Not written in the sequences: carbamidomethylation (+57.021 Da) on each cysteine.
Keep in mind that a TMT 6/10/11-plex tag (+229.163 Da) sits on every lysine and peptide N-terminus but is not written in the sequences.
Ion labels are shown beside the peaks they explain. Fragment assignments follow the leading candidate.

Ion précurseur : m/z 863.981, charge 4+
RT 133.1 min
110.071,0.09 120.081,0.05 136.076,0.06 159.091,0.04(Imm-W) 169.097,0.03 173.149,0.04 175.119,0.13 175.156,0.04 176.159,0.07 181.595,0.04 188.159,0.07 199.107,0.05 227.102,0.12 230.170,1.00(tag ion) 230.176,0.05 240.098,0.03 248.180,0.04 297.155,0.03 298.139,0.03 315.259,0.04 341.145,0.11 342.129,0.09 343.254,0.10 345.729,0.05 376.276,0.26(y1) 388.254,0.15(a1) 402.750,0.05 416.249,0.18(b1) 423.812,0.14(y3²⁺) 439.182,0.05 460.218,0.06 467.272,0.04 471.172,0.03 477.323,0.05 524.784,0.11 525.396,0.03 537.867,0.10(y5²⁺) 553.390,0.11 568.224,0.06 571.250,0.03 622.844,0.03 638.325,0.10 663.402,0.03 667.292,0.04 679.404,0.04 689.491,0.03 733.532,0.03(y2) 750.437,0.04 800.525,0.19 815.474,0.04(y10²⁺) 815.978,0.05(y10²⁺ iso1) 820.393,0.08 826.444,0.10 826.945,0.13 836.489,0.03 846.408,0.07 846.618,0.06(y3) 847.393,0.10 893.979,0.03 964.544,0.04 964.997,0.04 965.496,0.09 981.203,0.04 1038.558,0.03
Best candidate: WPPEDEVSKPEAPEDVDLDLKK
Certainty: 90%
Modifications: only the fixed ones; Intensity explained: 39%; Cleavages seen: 6 of 21; Organism: Sus scrofa; Order taken from the database: P2-A12, P13-D17, L18-D19

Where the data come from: Derived from Sus scrofa domesticus. For digestion, trypsin was used. Note that the data were acquired on Orbitrap Fusion Lumos with HCD fragmentation.